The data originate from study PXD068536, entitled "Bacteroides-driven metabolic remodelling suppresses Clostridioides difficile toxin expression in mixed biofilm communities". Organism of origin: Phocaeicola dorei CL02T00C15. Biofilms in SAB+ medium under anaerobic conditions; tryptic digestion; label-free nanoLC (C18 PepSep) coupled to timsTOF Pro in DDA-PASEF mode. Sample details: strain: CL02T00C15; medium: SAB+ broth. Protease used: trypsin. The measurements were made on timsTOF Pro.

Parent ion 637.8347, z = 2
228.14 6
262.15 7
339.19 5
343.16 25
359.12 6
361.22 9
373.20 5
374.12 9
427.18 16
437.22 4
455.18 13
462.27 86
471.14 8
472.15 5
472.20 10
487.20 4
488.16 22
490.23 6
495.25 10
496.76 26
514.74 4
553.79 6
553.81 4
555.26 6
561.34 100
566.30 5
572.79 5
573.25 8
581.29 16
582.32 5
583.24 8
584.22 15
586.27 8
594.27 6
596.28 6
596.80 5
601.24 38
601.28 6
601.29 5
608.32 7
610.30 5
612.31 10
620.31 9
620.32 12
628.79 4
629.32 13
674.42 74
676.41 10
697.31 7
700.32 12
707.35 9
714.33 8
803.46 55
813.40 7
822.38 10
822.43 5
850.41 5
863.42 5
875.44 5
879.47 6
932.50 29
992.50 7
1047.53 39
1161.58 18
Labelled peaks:
m/z 228.14: b2
m/z 262.15: y2
m/z 343.16: b3
m/z 359.12: int. NDE
m/z 361.22: y3
m/z 374.12: int. DEE
m/z 455.18: b4-NH3
m/z 462.27: y4
m/z 472.20: b4
m/z 487.20: int. DEEL
m/z 488.16: int. NDEE
m/z 561.34: y5
m/z 573.25: a5
m/z 581.29: y10^2
m/z 583.24: b5-H2O
m/z 584.22: b5-NH3
m/z 601.24: b5
m/z 629.32: prec-NH3^2
m/z 674.42: y6
m/z 697.31: b6-NH3
m/z 714.33: b6
m/z 803.46: y7
m/z 813.40: b7
m/z 932.50: y8
m/z 1047.53: y9
m/z 1161.58: y10
Candidate sequences:
* INDEELVTVSR, very strong, 99%
PTMs: none
Theoretical neutral mass: 1273.6514 Da
Share of listed intensity explained: 70%
Backbone bonds with an ion: 9 of 10
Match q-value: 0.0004
Residues whose order the peaks leave open: S10-R11